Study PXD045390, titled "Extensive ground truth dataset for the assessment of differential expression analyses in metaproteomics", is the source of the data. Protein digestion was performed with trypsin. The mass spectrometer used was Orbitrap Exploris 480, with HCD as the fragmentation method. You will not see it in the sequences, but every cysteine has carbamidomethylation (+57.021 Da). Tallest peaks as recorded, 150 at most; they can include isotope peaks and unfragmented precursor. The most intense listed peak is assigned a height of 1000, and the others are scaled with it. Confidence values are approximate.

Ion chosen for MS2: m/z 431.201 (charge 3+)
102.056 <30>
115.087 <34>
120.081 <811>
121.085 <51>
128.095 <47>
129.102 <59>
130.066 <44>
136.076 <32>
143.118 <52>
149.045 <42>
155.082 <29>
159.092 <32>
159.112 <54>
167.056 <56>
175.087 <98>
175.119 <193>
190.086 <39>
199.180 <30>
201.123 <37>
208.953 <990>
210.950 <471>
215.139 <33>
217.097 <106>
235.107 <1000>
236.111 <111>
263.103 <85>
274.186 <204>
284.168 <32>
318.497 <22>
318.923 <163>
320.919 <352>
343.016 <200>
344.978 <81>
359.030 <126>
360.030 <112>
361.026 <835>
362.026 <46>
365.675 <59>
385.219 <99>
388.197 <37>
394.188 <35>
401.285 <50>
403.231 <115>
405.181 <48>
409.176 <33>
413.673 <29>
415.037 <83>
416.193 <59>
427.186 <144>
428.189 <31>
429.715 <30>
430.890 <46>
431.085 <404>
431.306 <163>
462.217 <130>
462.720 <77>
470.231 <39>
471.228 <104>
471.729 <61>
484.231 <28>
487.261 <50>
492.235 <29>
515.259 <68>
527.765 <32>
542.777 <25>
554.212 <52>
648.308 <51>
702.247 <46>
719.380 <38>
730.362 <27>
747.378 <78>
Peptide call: DFPTTGFVEVR with an aluminium ion in place of three protons (+23.958 Da); the site is not settled
Confidence: 60%
Precursor neutral mass: 1290.581 Da
Fragment matches:
* 235.107 = a2
* 120.081 = imm F
* 274.186 = y2
* 175.119 = y1
* 427.186 = y3
* 236.111 = a2 M+1
* 263.103 = b2
* 515.259 = y9^2+
* 416.193 = y7^2+
* 365.675 = y6^2+
* 121.085 = imm F M+1
* 409.176 = y3-H2O
* 428.189 = y3 M+1